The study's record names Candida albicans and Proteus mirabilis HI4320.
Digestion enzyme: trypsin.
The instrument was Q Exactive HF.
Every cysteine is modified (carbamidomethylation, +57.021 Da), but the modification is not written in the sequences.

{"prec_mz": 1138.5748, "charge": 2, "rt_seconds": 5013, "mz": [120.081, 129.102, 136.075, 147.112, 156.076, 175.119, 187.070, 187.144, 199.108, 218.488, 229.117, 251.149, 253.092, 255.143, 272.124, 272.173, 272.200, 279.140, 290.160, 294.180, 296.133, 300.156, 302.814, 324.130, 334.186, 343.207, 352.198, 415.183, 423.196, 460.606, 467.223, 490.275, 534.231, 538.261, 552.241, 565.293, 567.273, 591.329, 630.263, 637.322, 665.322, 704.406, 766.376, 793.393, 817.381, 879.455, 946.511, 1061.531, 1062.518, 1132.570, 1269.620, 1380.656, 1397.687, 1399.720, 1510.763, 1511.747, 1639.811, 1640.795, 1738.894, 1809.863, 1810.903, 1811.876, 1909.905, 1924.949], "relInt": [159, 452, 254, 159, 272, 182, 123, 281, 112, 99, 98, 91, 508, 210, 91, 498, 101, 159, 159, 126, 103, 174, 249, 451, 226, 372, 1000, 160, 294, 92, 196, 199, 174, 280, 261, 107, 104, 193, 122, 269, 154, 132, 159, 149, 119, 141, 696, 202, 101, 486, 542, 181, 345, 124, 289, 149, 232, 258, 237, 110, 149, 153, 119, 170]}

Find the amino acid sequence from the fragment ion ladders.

For the precursor at m/z 1138.5748 in charge state 2+, the neutral mass is 2275.135 Da.

y series from the C-terminal end, starting value H2O + H+ (19.018):
y1 175.119: +156.101 = R
y2 272.173: +97.054 = P
y3 343.207: +71.034 = A
y4 490.275: +147.068 = F
y5 591.329: +101.054 = T
y6 704.406: +113.077 = L/I
y8 946.511: +242.105 = a mass that would fit N + Q
y9 1061.531: +115.020 = D
y10 1132.570: +71.039 = A
y11 1269.620: +137.050 = H
y12 1397.687: +128.067 = Q
y13 1510.763: +113.076 = L/I
y14 1639.811: +129.048 = E
y15 1738.894: +99.083 = V
y17 1924.949: +186.055 = a mass that would fit A + D, or E + G
How far from the last y ion to MH+? 351.19 = unidentified residues

b ions read from the N-terminal end; the starting point is a proton (1.007):
b? 352.198: +351.191 = unidentified residues
b? 467.223: +115.025 = a mass that would fit D
b? 538.261: +71.038 = A
b? 637.322: +99.061 = V
b? 766.376: +129.054 = E
b? 879.455: +113.079 = L/I

The steps fix {351.191}{115.025}AVELQHAD{242.105}LTFAPR, where a mass stands for residues that they leave open. L is written for L/I.

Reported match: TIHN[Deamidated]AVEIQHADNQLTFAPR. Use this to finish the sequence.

351.191 = TIH (calculated 351.191)
115.025 = N[Deamidated] (calculated 115.027)
242.105 = NQ (calculated 242.102)
The peptide's calculated mass is 2275.135 Da.

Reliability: almost certain, 98%
Annotated peaks: 352.198 is b3; 946.511 is y8; 1269.620 is y11; 253.092 is int(HN[Deamidated]); 272.173 is y2; 1132.570 is y10; 324.130 is int(HN[Deamidated]A); 343.207 is y3; 1397.687 is y12; 423.196 is int(HN[Deamidated]AV); 1510.763 is y13; 187.144 is a2; 538.261 is b5; 637.322 is b6; 1738.894 is y15; 1639.811 is y14; 334.186 is b3-18; 255.143 is y2-17; 1061.531 is y9; 490.275 is y4; 467.223 is b4; 591.329 is y5; 175.119 is y1; 1380.656 is y12-17; 300.156 is int(AVE); 1924.949 is y17; 415.183 is int(N[Deamidated]AVE); 766.376 is b7; 120.081 is F immonium; 879.455 is b8; 704.406 is y6; 187.070 is int(N[Deamidated]A); 229.117 is int(VE); 251.149 is int(IH)